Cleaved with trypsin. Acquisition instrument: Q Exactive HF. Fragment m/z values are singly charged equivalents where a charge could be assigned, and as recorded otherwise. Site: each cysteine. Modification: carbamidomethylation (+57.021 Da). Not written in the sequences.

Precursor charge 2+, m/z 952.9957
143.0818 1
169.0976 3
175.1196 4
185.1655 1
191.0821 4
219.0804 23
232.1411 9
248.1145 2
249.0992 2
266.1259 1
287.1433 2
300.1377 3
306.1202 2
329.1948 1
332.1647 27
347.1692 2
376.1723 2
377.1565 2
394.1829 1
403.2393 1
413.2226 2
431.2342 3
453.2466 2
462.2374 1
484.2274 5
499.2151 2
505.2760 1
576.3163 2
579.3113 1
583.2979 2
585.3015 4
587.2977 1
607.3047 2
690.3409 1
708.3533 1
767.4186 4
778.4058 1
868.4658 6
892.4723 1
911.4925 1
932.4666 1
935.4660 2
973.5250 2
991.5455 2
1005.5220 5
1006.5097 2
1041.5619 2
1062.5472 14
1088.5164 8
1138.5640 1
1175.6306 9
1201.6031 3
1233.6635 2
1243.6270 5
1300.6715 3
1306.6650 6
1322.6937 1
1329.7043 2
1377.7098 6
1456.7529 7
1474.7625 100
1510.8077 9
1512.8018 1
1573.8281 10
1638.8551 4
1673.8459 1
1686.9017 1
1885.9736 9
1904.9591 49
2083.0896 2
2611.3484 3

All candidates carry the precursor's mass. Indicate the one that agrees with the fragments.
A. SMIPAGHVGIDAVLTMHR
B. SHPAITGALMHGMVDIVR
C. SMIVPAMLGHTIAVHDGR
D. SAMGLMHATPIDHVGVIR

C, i.e. SMIVPAMLGHTIAVHDGR. b and y ions with a match: 5 for A, 3 for B, 20 for C and 1 for D.

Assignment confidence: 99%
Peak annotations: y1 175.1196 | y2 232.1411 | y3 347.1692 | y4 484.2274 | y5 583.2979 | y7 767.4186 | y8 868.4658 | y9 1005.5220 | y10 1062.5472 | y11 1175.6306 | y12 1306.6650 | y13 1377.7098 | y14 1474.7625 | y15 1573.8281 | y16 1686.9017 | b2 219.0804 | b3 332.1647 | b4 431.2342 | b13 1322.6937 | b16 1673.8459 | y11-H2O²⁺ 579.3113 | y14-H2O 1456.7529 | b4-H2O 413.2226 | a4 403.2393 | PA internal 169.0976 | PAM internal 300.1377 | PAMLGH internal 607.3047